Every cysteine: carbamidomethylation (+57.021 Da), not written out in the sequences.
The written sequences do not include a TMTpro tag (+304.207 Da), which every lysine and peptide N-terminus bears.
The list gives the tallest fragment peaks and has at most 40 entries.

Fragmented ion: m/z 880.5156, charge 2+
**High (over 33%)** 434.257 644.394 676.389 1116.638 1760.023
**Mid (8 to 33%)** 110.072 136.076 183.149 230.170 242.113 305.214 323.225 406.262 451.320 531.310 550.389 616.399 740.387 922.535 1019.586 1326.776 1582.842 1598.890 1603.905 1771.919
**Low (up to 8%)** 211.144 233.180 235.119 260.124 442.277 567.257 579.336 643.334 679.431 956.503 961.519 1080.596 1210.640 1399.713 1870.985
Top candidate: EPLPPGWEVK
Certainty: 0.99
Modified residues: only the fixed ones
Formula: C71[13C]14H132N14[15N]4O21
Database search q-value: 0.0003
From protein: BAG family molecular chaperone regulator 3 isoform X1 (BAG3, A0A9F2R0U2)
Taxon: Python bivittatus
Observed mass: 1759.017 Da
Peak annotations: y7 at 1116.64; b1 at 434.26; b3 at 644.39; parent at 1760.02; y1 at 451.32; y6 at 1019.59; a3 at 616.40; y9 at 1326.78; tag ion at 305.21; y2 at 550.39; b2 at 531.31; a1 at 406.26; y5 at 922.54; internal PL-CO at 183.15; y3 at 679.43; internal PPGWE at 567.26; internal PL at 211.14; b8 at 1210.64

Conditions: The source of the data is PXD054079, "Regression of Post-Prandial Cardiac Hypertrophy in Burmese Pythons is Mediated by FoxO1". The sample material stems from Python bivittatus. Recorded for this sample: material: heart ventricle tissue; mixed: pooled feeding timepoints (TMT multiplex). The proteins were cleaved with trypsin. The instrument in this experiment was Q Exactive HF-X. The peak lists were processed by MaxQuant, which moves fragments of known charge to their 1+ m/z.